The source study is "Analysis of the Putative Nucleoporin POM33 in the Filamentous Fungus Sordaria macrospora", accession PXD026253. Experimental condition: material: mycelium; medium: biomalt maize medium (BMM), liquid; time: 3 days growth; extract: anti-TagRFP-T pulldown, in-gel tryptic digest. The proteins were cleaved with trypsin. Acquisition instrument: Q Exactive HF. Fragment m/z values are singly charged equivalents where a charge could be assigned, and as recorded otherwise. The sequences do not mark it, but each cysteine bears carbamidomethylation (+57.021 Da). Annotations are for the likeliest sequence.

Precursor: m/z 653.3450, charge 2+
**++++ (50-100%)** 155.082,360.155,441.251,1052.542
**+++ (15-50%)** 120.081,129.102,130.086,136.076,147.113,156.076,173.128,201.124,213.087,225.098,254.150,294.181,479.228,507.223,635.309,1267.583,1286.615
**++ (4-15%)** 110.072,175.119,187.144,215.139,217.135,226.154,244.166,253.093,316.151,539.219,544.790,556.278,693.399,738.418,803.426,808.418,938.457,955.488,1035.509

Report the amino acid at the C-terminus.
Residue: lysine (K).

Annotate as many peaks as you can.
147.113 (y1), 693.399 (y6), 808.418 (y7), 955.488 (y8), 1052.542 (y9), 155.082 (b2), 254.150 (b3), 129.102 (y1-H2O), 130.086 (y1-NH3), 938.457 (y8-NH3), 1035.509 (y9-NH3), 226.154 (a3), 360.155 (int. PFD), 120.081 (imm(F))

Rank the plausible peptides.
PGVPFDAFTNLK
P(correct): 0.99

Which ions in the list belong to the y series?
y1, y6, y7, y8 and y9.

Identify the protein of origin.
Uncharacterized protein (SMACR_03483, A0A8S8ZQJ9), residues 2 to 13.